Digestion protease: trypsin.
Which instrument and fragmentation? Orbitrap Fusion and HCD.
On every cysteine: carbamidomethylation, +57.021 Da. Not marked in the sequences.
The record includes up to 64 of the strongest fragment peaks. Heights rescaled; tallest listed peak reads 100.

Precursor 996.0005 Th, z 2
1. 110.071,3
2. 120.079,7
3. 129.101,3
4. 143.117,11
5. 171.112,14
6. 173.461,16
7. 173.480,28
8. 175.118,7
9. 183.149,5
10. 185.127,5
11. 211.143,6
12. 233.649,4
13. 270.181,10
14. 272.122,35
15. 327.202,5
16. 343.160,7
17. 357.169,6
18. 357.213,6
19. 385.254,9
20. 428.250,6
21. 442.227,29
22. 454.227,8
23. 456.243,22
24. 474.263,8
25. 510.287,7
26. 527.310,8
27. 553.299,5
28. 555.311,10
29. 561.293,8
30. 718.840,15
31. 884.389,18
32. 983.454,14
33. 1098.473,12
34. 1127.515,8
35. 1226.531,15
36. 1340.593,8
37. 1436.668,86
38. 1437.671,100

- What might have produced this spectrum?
  AVVGDIPIQDVCYSPTTR, probability 99%

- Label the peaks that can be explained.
  175.118,y1
474.263,y4
561.293,y5
884.389,y7
983.454,y8
1098.473,y9
1226.531,y10
1436.668,y12
718.840,y12 2+
171.112,b2
270.181,b3
327.202,b4
442.227,b5
555.311,b6
143.117,a2
183.149,int. IP-CO
211.143,int. IP
272.122,int. VGD
343.160,int. QDV
454.227,int. PIQD
456.243,int. IQDV
1437.671,y12 isotope

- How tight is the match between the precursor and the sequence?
  Taking 995.9988 as the calculated m/z, the error equals +1.7 ppm.